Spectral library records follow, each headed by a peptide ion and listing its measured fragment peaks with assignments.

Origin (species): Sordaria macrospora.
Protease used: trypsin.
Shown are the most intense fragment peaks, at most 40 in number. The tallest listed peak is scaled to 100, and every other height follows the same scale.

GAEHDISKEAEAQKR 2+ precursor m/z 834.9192
123.243 ... 8%
126.409 ... 12%
126.425 ... 9%
140.625 ... 7%
175.119 ... 29% y(1)
196.362 ... 7%
196.383 ... 32%
301.787 ... 8%
326.309 ... 8%
367.174 ... 14% a(4)
395.166 ... 13% b(4)
431.272 ... 8% y(3)
502.310 ... 33% y(4)
510.195 ... 61% b(5)
595.292 ... 14%
623.276 ... 37% b(6)
631.354 ... 12% y(5)
702.396 ... 11% y(6)
706.370 ... 62% y(12)^2+
710.311 ... 20% b(7)
770.882 ... 14% y(13)^2+
825.910 ... 28% p-18^2+
831.429 ... 19% y(7)
959.518 ... 40% y(8)
1046.556 ... 100% y(9)
1159.637 ... 51% y(10)
1274.670 ... 54% y(11)
1494.717 ... 17% b(14)
1688.535 ... 11%
P(correct): 99%

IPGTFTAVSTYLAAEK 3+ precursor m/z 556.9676
120.081 ... 100% imm F
129.102 ... 42% y(1)-18
130.086 ... 13% y(1)-17
136.076 ... 36% imm Y
143.081 ... 6%
147.113 ... 33% y(1)
175.118 ... 13%
177.102 ... 14%
196.805 ... 7%
199.179 ... 5%
226.118 ... 7%
233.164 ... 5%
237.124 ... 6%
244.130 ... 8%
260.198 ... 7%
262.139 ... 85%
267.150 ... 74%
295.145 ... 28%
298.096 ... 38%
317.173 ... 6%
347.192 ... 13% y(3)
409.208 ... 22%
411.175 ... 44%
418.231 ... 27% y(4)
486.233 ... 6%
491.243 ... 5%
531.315 ... 21% y(5)
539.274 ... 12%
540.255 ... 8%
575.282 ... 11% int. PGTFTA
670.345 ... 6% b(7)-18
674.344 ... 6%
688.364 ... 19% b(7)
694.374 ... 21% y(6)
743.390 ... 6%
762.374 ... 12%
795.419 ... 12% y(7)
847.429 ... 6%
856.468 ... 6% b(9)-18
882.457 ... 14% y(8)
P(correct): 99%

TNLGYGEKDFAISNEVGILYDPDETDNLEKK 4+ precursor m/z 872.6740
244.093 ... 4% int. NE
270.181 ... 4% int. VGI
275.208 ... 5% y(2)
284.196 ... 9% int. GIL
329.181 ... 4% b(3)
331.124 ... 10% int. SNE
392.180 ... 8% int. LYD
549.266 ... 5% b(5)
562.284 ... 4%
631.380 ... 6% y(5)
648.299 ... 5%
733.833 ... 5% y(12)^2+
734.335 ... 7% y(12)^2+ M+1
761.381 ... 4%
811.361 ... 3%
847.440 ... 8% y(7)
868.380 ... 6%
976.495 ... 9% y(8)
978.453 ... 5% b(9)
981.470 ... 9%
1042.467 ... 4%
1091.513 ... 7% y(9)
1094.540 ... 4%
1125.518 ... 5% b(10)
1150.542 ... 3% b(21)^2+
1170.552 ... 5% y(10)-18
1179.541 ... 6% b(11)-17
1188.572 ... 100% y(10)
1196.563 ... 19% b(11)
1285.603 ... 3% y(11)-18
1303.596 ... 38% y(11)
1309.646 ... 9% b(12)
1351.649 ... 5%
1449.623 ... 3% y(12)-17
1466.663 ... 27% y(12)
1579.745 ... 27% y(13)
1639.756 ... 10% b(15)
1749.851 ... 26% y(15)
1848.913 ... 22% y(16)
2179.044 ... 9% y(19)
P(correct): 99%

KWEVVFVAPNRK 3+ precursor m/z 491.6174
120.081 ... 65% imm F
129.102 ... 15% y(1)-18
159.091 ... 3% imm W
183.149 ... 4%
219.149 ... 8% int. VF-28
247.143 ... 4% int. VF
257.659 ... 28% y(4)^2+
293.176 ... 12% y(5)^2+
298.153 ... 4% b(2)-17
301.804 ... 4%
315.180 ... 3% b(2)
316.128 ... 9% int. WE
328.187 ... 3% int. EVV
368.205 ... 4% int. PNR
386.214 ... 22% b(6)-18^2+
400.233 ... 3% y(3)-17
415.198 ... 7% int. WEV
457.250 ... 14%
475.253 ... 3% int. EVVF
497.284 ... 7% y(4)-17
514.310 ... 100% y(4)
526.267 ... 4% b(4)-17
543.292 ... 16% b(4)
556.318 ... 7%
568.319 ... 3% y(5)-17
585.346 ... 75% y(5)
614.364 ... 8% a(5)
624.347 ... 3% b(5)-18
625.334 ... 5% b(5)-17
642.361 ... 51% b(5)
684.415 ... 32% y(6)
690.357 ... 3%
703.381 ... 4%
761.439 ... 5%
772.399 ... 4% b(6)-17
789.428 ... 59% b(6)
831.483 ... 24% y(7)
833.505 ... 8%
888.497 ... 13% b(7)
930.543 ... 5% y(8)
P(correct): 99%